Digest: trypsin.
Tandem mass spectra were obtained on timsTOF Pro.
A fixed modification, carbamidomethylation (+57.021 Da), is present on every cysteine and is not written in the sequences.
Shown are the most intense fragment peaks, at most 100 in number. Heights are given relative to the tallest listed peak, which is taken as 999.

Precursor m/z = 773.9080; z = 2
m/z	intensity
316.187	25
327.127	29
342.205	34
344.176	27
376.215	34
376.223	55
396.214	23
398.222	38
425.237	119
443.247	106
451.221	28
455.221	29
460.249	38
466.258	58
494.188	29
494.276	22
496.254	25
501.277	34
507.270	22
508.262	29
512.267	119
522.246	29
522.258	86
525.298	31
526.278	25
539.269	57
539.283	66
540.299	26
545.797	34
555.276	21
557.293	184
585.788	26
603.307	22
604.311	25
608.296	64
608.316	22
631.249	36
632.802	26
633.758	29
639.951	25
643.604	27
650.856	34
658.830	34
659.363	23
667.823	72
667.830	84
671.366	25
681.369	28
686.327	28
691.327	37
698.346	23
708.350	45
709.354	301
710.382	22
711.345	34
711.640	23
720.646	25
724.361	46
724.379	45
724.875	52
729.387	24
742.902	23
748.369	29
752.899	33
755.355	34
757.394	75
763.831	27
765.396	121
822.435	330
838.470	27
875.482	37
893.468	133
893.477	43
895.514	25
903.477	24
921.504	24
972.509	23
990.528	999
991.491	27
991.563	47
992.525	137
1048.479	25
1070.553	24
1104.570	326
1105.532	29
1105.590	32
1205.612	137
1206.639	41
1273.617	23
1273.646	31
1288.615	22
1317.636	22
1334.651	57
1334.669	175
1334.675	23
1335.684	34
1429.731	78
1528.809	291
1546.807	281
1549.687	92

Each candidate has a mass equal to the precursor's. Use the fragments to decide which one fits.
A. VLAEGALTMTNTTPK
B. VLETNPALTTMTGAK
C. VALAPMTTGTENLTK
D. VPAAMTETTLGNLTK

B: VLETNPALTTMTGAK.

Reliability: confident, 99%
Fragment annotation:
  990.528 y10
  822.435 y8
  1104.570 y11
  709.354 y7
  1546.807 precursor
  557.293 b5
  1334.669 y13
  1205.612 y12
  765.396 precursor-NH3++
  425.237 b4-H2O
  443.247 b4
  667.830 y13++
  1429.731 y14-H2O
  539.283 b5-H2O
  724.875 y14++ isotope
  724.379 y14++
  708.350 b7-NH3
  893.477 y9
  875.482 y9-H2O
  376.215 y4
  342.205 b3
  658.830 y13-H2O++
  838.470 b8
  316.187 internal-LTT
  921.504 b9-H2O
  972.509 y10-H2O
  1317.636 y13-NH3
  603.307 y12++
  608.316 y6